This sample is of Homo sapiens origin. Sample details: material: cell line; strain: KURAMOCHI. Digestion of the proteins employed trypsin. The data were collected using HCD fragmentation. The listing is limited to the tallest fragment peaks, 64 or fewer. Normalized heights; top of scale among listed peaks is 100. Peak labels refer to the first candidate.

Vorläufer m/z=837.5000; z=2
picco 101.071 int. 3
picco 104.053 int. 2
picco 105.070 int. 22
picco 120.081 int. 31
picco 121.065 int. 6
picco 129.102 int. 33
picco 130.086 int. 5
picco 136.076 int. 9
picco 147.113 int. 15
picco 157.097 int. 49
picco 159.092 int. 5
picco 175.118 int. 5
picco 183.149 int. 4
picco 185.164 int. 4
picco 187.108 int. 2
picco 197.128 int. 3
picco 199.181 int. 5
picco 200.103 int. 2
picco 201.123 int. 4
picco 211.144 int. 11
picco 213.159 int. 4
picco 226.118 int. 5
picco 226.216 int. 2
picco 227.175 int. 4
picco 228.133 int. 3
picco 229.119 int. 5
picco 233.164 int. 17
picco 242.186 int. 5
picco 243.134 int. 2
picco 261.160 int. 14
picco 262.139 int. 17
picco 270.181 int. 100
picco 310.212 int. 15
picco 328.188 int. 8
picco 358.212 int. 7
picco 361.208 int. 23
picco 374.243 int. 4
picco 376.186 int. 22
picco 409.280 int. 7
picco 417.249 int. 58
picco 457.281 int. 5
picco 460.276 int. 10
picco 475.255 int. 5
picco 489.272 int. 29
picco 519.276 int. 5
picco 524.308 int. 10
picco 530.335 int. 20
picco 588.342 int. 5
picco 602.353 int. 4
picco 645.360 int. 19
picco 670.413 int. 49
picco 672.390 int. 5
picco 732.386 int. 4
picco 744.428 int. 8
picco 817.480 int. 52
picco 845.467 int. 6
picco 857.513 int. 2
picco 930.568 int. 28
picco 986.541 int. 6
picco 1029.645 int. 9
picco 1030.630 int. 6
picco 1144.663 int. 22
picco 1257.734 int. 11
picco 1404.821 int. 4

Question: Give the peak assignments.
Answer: 120.081: Imm-F, 129.102: a1+, 130.086: y1-NH3+, 147.113: y1+, 157.097: b1+, 183.149: internal PL-CO, 185.164: internal VL-CO, 201.123: internal LD-CO, 211.144: internal PL, 213.159: internal VL, 229.119: internal LD, 233.164: internal LF-CO, 242.186: a2+, 261.160: internal LF, 262.139: y2+, 270.181: b2+, 310.212: internal PLV, 328.188: internal LDV, 358.212: internal LFP, 361.208: y3+, 374.243: internal LFL, 376.186: internal FLD, 409.280: internal PLVV, 417.249: b3+, 457.281: internal VLFP, 460.276: y4+, 475.255: internal FLDV, 489.272: internal LFLD, 524.308: internal PLVVD, 530.335: b4+, 645.360: b5+, 670.413: y6+, 744.428: b6+, 817.480: y7+, 857.513: b7+, 930.568: y8+, 1144.663: y10+, 1257.734: y11+, 1404.821: y12+

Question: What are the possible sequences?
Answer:
#1 [Carbamyl]-ILFLDVLFPLVVDK | confident, 99%

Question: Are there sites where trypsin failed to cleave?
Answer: There are none.

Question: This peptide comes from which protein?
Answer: UDP-glucose:glycoprotein glucosyltransferase 1 (UGGT1, Q9NYU2), residues 1340 to 1353.

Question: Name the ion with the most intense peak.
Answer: At m/z 270.181 the ion is b2+, which denotes the first 2 residues (IL), charge 1+.

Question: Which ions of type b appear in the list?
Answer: b1, b2, b3, b4, b5, b6 and b7.